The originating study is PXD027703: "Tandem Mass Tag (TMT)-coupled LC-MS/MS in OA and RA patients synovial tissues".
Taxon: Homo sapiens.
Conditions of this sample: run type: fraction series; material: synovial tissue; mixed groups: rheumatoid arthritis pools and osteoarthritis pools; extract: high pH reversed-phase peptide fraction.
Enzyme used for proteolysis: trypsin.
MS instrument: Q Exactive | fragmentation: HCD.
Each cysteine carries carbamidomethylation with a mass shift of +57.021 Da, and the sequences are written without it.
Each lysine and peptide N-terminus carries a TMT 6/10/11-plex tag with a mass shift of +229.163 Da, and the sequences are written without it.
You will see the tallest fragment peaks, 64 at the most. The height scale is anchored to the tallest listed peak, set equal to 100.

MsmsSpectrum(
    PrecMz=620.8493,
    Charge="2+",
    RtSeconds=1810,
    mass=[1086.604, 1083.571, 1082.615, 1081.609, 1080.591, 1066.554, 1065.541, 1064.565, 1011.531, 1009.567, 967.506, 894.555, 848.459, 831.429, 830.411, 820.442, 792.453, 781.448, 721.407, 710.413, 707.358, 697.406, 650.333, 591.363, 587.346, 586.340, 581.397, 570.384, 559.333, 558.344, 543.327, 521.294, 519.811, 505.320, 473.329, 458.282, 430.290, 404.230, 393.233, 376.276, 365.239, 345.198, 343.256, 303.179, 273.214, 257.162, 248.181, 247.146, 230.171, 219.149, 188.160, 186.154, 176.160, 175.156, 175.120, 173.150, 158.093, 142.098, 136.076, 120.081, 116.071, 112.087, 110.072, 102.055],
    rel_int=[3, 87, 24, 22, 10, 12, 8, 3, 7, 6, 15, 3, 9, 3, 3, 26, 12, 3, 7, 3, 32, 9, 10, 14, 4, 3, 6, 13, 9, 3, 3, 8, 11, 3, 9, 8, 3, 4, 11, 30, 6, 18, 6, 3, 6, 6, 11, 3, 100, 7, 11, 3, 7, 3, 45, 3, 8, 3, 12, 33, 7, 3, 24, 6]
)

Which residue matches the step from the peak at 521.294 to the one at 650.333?
The residue mass of glutamate (E) is 129.043, which matches the gap of 129.039.

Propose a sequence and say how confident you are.
YQEGIFVR, probability 0.99

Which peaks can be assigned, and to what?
{"102.055": "imm E", "112.087": "imm R-17", "120.081": "imm F", "136.076": "imm Y", "158.093": "y1-17", "175.120": "y1", "230.171": "tag ion", "257.162": "y2-17", "365.239": "a1", "393.233": "b1", "404.230": "y3-17", "521.294": "b2", "591.363": "y5", "650.333": "b3", "707.358": "b4", "820.442": "b5", "831.429": "y7-17", "848.459": "y7", "967.506": "b6"}